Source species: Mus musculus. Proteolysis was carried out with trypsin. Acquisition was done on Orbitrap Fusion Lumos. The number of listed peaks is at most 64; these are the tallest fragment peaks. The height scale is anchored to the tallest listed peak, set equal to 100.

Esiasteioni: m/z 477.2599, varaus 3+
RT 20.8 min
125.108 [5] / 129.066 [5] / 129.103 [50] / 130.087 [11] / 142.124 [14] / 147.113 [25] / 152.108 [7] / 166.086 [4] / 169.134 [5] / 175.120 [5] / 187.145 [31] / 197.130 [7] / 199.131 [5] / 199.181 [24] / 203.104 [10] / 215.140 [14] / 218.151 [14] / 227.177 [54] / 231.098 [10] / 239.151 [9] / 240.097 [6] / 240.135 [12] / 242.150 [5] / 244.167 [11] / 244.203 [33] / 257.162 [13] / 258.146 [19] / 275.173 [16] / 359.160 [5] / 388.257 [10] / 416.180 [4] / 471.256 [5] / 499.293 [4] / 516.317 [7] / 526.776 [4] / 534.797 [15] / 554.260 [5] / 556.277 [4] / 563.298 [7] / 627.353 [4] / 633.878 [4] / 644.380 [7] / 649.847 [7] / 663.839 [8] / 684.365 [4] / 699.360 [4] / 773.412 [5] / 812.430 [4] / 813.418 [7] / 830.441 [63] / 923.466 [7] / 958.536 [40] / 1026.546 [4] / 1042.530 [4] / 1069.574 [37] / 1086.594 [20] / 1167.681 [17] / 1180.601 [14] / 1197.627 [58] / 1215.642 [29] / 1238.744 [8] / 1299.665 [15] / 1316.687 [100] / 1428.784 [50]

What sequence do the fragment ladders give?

The precursor is at m/z 477.2599, its charge is 3+, and its neutral mass is 1428.758 Da.

y series, read from the C-terminus, beginning at water plus a proton (19.018):
y1 147.113: +128.095 = K
y2 275.173: +128.060 = Q
y3 388.257: +113.084 = L/I
y4 516.317: +128.060 = Q
y5 644.380: +128.063 = Q
y6 773.412: +129.032 = E
y7 830.441: +57.029 = G
y8 958.536: +128.095 = K
y9 1086.594: +128.058 = Q
y10 1215.642: +129.048 = E
y11 1316.687: +101.045 = T
MH+ - last y ion: 113.08 = L/I

b series | from N-terminus | start H+ (1.007):
b2 215.140: +214.133 = a gap that fits L/I + T (order open)
b? 1042.530: +827.390 = a gap, left open
From: last b ion; to: whole peptide (MH+ - H2O); difference: 369.22 = a gap, left open

matched_peptide = LTEQKGEQQIQK; calculated_mass = 1428.757 Da. The mass differences alone cannot distinguish L from I.

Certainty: 0.99
Interpreted peaks:
* 129.103 = y1-H2O
* 130.087 = y1-NH3
* 147.113 = y1
* 187.145 = a2
* 197.130 = b2-H2O
* 203.104 = TE-CO internal
* 215.140 = b2
* 231.098 = TE internal
* 242.150 = QI internal
* 257.162 = y2-H2O
* 258.146 = y2-NH3
* 275.173 = y2
* 359.160 = TEQ internal
* 388.257 = y3
* 471.256 = precursor-H2O+++
* 499.293 = y4-NH3
* 516.317 = y4
* 534.797 = y9-H2O++
* 627.353 = y5-NH3
* 644.380 = y5
* 649.847 = y11-H2O++
* 773.412 = y6
* 812.430 = y7-H2O
* 813.418 = y7-NH3
* 830.441 = y7
* 958.536 = y8
* 1042.530 = b9
* 1069.574 = y9-NH3
* 1086.594 = y9
* 1197.627 = y10-H2O
* 1215.642 = y10
* 1299.665 = y11-NH3
* 1316.687 = y11